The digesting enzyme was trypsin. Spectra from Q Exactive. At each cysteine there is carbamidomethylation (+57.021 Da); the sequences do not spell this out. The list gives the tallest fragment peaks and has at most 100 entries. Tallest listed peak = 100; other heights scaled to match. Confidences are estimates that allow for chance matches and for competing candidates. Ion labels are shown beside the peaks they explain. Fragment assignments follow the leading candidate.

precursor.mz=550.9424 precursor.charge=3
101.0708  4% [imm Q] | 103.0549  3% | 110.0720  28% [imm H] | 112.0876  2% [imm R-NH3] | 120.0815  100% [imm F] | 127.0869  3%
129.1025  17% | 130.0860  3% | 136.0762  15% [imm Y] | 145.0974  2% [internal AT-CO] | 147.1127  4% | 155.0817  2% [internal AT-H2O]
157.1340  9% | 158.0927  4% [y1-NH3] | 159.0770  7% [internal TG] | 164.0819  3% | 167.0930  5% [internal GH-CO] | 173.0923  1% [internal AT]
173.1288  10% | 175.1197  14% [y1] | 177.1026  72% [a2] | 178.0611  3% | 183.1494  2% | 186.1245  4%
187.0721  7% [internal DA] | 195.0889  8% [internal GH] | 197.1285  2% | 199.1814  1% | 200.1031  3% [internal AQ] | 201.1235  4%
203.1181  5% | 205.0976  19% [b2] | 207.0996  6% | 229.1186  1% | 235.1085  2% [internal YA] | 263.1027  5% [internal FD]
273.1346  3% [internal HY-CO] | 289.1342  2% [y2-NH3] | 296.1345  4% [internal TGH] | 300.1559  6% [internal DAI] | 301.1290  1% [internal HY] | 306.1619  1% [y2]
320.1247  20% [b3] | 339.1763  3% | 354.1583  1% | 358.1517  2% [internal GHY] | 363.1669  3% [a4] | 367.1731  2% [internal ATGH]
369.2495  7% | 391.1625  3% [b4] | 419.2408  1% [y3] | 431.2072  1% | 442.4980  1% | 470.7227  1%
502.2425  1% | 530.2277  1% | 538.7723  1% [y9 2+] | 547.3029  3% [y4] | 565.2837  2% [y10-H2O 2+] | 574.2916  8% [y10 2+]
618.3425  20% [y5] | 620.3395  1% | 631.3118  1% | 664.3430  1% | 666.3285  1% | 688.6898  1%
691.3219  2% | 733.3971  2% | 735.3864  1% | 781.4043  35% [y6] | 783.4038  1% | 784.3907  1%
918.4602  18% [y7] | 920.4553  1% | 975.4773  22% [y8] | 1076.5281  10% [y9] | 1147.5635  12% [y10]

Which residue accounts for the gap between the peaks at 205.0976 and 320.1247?
Gap: 115.0271 | Match: aspartate (D) | Residue mass: 115.0269

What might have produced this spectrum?
GFDAIATGHYAQIMR - 99%

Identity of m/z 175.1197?
For m/z 175.1197, the assignment is y1: the last residue (R), charge 1+.

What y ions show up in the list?
y1, y2, y3, y4, y5, y6, y7, y8, y9 and y10.

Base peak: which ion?
Peak m/z 120.0815 -> imm F: the immonium ion of phenylalanine.

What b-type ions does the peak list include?
b2, b3 and b4.